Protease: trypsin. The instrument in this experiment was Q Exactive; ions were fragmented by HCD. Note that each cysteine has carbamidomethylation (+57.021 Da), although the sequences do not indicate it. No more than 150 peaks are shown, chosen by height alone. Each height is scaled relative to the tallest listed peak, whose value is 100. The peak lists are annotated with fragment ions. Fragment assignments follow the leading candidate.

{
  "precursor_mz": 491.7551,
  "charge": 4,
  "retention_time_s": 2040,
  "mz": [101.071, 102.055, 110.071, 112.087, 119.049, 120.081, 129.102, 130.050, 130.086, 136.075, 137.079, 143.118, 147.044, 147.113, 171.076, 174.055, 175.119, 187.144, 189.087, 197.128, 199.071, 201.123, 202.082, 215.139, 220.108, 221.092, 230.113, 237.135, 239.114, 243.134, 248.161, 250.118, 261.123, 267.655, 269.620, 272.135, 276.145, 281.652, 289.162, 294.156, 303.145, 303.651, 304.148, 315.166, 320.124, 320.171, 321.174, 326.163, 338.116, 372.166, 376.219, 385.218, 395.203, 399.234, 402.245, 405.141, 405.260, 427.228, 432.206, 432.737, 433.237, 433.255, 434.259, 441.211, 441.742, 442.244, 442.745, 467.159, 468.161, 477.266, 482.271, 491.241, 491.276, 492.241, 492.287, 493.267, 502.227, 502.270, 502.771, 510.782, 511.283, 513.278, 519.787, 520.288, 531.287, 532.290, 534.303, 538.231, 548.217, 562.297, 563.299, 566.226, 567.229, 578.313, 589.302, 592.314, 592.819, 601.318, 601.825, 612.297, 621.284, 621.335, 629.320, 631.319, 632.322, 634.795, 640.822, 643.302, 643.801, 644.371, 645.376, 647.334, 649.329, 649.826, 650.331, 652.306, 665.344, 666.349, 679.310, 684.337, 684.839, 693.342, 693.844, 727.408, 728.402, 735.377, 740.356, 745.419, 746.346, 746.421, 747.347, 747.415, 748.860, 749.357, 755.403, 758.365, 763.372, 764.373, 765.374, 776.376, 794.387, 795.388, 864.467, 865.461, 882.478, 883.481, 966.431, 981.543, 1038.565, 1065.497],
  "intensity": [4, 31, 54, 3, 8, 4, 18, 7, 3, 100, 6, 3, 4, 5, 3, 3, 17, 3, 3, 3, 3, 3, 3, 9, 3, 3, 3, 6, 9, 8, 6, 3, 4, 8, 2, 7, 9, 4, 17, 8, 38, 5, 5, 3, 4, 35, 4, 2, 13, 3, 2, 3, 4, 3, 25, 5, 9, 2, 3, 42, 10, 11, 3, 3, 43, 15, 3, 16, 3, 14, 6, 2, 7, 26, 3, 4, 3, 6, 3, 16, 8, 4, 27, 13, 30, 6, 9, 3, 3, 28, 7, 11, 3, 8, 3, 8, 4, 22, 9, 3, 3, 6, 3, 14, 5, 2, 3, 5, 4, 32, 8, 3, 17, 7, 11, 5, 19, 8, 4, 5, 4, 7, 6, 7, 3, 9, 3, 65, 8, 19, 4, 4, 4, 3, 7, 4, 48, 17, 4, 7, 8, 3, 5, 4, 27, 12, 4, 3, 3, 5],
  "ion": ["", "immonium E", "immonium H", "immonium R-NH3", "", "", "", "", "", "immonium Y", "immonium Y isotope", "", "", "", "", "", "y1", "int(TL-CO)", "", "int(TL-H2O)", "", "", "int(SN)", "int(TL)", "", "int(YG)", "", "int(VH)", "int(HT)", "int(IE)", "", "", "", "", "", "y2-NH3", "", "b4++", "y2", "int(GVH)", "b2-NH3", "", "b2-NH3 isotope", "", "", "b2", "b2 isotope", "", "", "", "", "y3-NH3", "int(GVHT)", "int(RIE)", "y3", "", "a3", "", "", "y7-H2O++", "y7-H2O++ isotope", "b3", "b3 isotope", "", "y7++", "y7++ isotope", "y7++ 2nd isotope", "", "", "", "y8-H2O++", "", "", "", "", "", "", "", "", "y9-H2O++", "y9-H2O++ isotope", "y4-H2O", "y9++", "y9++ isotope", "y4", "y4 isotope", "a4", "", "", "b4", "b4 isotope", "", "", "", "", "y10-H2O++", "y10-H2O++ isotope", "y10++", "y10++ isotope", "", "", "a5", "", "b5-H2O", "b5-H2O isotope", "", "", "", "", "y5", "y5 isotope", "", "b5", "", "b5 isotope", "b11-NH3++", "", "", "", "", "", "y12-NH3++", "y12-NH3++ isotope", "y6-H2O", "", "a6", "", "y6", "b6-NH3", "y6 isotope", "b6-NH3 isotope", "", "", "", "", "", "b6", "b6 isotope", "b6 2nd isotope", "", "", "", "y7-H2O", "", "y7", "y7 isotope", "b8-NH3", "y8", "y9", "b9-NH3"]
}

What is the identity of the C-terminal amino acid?
R (arginine).

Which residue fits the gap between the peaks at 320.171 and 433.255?
The match is leucine or isoleucine (L/I): gap 113.084, residue mass 113.084.

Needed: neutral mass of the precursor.
1962.991 Da, where the mass equals 4 times (m/z − 1.00728).

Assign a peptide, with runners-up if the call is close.
- YRIESNYGVHTLEINR | firm, 99%

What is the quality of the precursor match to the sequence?
Calculated m/z: 491.7551; error: +0.1 ppm.

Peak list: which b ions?
b2, b3, b4, b5 and b6.

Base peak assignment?
The signal at m/z 136.075 is annotated immonium Y: the immonium ion of tyrosine.

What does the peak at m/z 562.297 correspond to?
The peak at m/z 562.297 comes from b4, that is, the first 4 residues (YRIE), charge 1+.